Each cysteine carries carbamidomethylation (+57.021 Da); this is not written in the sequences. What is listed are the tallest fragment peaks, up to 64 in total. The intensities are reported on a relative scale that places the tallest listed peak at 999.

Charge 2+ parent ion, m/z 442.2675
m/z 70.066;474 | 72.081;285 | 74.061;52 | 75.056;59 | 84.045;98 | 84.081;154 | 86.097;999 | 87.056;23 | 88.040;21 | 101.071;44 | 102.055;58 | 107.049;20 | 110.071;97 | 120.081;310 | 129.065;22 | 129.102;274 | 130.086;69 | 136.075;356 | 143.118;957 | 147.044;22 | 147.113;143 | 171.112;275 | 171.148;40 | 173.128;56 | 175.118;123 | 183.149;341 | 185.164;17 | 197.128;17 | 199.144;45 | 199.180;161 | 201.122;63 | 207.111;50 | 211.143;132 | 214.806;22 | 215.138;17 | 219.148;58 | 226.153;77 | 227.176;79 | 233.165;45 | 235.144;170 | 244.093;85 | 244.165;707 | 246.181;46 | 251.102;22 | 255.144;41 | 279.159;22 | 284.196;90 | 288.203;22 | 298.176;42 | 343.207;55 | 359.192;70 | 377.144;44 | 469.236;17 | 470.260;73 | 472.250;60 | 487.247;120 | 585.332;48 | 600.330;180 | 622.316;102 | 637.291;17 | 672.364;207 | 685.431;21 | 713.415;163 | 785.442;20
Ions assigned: 86.097 L/I immonium, 143.118 a(2), 244.165 y(2), 70.066 P immonium, 171.112 b(2), 129.102 y(1)-H2O, 600.330 y(5), 713.415 y(6), 199.180 IL-CO internal, 84.081 K-NH3 immonium, 147.113 y(1), 487.247 y(4), 84.045 Q-NH3 immonium, 284.196 b(3), 244.093 QD internal, 227.176 IL internal, 226.153 y(2)-H2O, 470.260 LIQD internal, 359.192 y(3), 130.086 y(1)-NH3, 101.071 Q immonium, 88.040 D immonium, 469.236 y(4)-H2O
Peptide candidates: {"GILIQDPK": "99%"}
Mods: none
Formula: C40H70N10O12
Calculated monoisotopic mass: 882.5175 Da
Precursor error: +3.4 ppm
Share of listed intensity explained: 62%
Bond coverage: 6 of 7
Observed mass: 882.520 Da

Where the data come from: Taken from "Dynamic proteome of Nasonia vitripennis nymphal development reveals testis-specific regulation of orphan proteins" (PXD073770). This sample is of Nasonia vitripennis origin. Proteolysis: trypsin. The experiment used Q Exactive HF as its mass spectrometer.